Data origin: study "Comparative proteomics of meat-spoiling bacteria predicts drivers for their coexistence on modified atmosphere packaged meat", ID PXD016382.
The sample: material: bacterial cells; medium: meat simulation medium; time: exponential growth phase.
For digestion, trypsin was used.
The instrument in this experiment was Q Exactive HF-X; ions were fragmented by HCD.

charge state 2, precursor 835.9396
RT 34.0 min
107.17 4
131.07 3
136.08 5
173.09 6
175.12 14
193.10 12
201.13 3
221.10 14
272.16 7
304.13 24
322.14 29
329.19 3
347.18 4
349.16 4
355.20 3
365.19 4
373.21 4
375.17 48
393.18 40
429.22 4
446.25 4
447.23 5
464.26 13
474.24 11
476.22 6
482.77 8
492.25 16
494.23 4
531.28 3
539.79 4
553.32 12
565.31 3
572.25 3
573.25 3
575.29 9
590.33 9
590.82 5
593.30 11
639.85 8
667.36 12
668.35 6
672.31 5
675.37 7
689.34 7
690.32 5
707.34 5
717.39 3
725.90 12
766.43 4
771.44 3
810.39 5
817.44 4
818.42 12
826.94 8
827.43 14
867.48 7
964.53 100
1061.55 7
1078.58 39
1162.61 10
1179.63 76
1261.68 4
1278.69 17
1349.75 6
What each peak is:
y8	964.53
y10	1179.63
b4-H2O	375.17
b4	393.18
y9	1078.58
b3	322.14
b3-H2O	304.13
y11	1278.69
b5	492.25
precursor-NH3(2+)	827.43
b2	221.10
y1	175.12
a5	464.26
a2	193.10
y5	667.36
y13(2+)	725.90
y4	553.32
b5-H2O	474.24
b6	593.30
y10-NH3	1162.61
b6-H2O	575.29
y8(2+)	482.77
precursor-H2O(2+)	826.94
y11(2+)	639.85
y7	867.48
y12(2+)	675.37
int TAV	272.16
b7-H2O	689.34
y9-NH3	1061.55
int TA	173.09
imm. Y	136.08
b7	707.34
b7-NH3	690.32
a4	365.19
y9(2+)	539.79
y6	766.43
int TAVT	373.21
int VT	201.13
y13-NH3(2+)	717.39
a6	565.31
y9-NH3(2+)	531.28
Assignment: GYTAVTNPTVNSYKR 99%
Mods: none
Formula: C73H115N21O24
Calculated monoisotopic mass: 1669.8424 Da
Precursor mass error: +13.3 ppm
Intensity explained: 85%
Bond coverage: 11 of 14
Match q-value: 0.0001
From protein: Glutamine synthetase (glnA, A0A1D2LWE1)
Protein positions: 283-297
Organism: Brochothrix thermosphacta
Precursor neutral mass: 1669.865 Da
Stretches of unproven order: G1-Y2, S12-K14